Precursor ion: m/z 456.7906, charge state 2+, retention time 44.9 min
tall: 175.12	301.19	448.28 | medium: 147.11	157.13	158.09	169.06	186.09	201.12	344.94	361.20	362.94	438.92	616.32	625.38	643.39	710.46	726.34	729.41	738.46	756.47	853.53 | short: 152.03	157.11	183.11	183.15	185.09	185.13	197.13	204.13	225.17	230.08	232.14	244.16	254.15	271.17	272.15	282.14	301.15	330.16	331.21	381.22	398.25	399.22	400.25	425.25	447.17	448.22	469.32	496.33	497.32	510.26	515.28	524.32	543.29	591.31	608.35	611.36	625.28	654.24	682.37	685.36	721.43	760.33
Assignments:
- 175.12: y1 +R
- 643.39: y5
- 756.47: y6 +L
- 398.25: b3 +RLQ
- 497.32: b4 +V
- 625.38: b5 +Q
- 738.46: b6 +L
- 157.11: y1-H2O
- 158.09: y1-NH3
- 271.17: y2-NH3
- 381.22: b3-NH3
- 608.35: b5-NH3
- 721.43: b6-NH3
- 469.32: a4
- 710.46: a6
- 448.28: precursor-NH3++
Suggested sequence: RLQVQLR (confidence 98%)
Modifications: none
Molecular formula: C39H73N15O10
Mass error: +0.2 ppm
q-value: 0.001
Protein match: Angiopoietin-like 8 (Angptl8, A0A8I6A1K9)
Protein positions: 132-138
Taxon: Rattus norvegicus
Residues the ladder does not order: none

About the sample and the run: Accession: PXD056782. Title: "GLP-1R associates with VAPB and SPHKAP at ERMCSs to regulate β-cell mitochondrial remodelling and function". The sample was sourced from Rattus norvegicus. Proteolytic enzyme: trypsin. Mass spectrometer: Q Exactive. Fragmentation method: HCD.